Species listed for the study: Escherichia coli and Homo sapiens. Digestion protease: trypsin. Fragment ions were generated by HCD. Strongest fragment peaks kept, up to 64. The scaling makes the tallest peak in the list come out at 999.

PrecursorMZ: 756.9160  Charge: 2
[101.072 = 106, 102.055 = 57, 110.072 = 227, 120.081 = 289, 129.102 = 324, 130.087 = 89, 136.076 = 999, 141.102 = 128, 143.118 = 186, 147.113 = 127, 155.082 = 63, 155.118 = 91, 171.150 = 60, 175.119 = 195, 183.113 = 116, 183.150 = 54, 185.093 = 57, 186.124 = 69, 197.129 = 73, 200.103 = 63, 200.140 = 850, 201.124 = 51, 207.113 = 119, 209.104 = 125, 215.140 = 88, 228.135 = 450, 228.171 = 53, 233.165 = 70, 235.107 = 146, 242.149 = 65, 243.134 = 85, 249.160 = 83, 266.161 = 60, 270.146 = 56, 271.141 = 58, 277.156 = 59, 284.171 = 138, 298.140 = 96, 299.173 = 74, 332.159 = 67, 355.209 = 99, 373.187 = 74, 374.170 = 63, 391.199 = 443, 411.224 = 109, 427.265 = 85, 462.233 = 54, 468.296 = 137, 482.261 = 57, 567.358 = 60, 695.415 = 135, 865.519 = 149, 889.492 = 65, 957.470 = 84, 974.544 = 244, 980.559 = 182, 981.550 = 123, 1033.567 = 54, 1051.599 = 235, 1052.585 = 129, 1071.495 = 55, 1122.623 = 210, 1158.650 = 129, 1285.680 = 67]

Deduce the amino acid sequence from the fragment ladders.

Precursor: m/z 756.9160; charge: 2+; neutral mass: 1511.817 Da.

y ions read from the C-terminal end; the starting point is water plus a proton (19.018):
y1 147.113: +128.095 = K
y2 284.171: +137.058 = H
y3 355.209: +71.038 = A
y4 468.296: +113.087 = L/I
y5 567.358: +99.062 = V
y? 695.415: +128.057 = a gap (could be Q, or A + G, in either order)
y? 865.519: +170.104 = a gap (could be A + V, or G + L/I, in either order)
y? 980.559: +115.040 = perhaps D
y? 1051.599: +71.040 = A
y? 1122.623: +71.024 = A
y? 1285.680: +163.057 = Y
How far from the last y ion to MH+? 227.14 = a gap (could be A + R, or K + V, or L/I + N, or Q + V, in either order)

b-ion ladder, read starting at the N-terminus, from a single proton (1.007):
b2 228.135: +227.128 = a gap (could be A + R, or L/I + N, or Q + V, in either order)
b3 391.199: +163.064 = Y
b4 462.233: +71.034 = A

What the steps support is (227.128 Da)YAA(115.040 Da)(170.104 Da)(128.057 Da)VLAHK; they leave the rest open. Read L as L or I.

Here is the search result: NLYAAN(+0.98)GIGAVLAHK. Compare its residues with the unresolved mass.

NL weighs 227.127, for the gap of 227.128.
N(+0.98) weighs 115.027, for the gap of 115.040.
GI weighs 170.106, for the gap of 170.104.
GA weighs 128.059, for the gap of 128.057.
Its calculated mass is 1511.810 Da, and the precursor gives 1511.817.

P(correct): 0.99
Annotation: 147.113 -> y1 | 284.171 -> y2 | 355.209 -> y3 | 468.296 -> y4 | 567.358 -> y5 | 695.415 -> y7 | 865.519 -> y9 | 980.559 -> y10 | 1051.599 -> y11 | 1122.623 -> y12 | 1285.680 -> y13 | 228.135 -> b2 | 391.199 -> b3 | 462.233 -> b4 | 129.102 -> y1-18 | 130.087 -> y1-17 | 266.161 -> y2-18 | 482.261 -> y10-17^2 | 373.187 -> b3-18 | 374.170 -> b3-17 | 200.140 -> a2 | 207.113 -> int. YA-28 | 209.104 -> int. AH | 235.107 -> int. YA | 242.149 -> int. IGA | 249.160 -> int. LY-28 | 277.156 -> int. LY | 299.173 -> int. GIGA | 110.072 -> H immonium | 136.076 -> Y immonium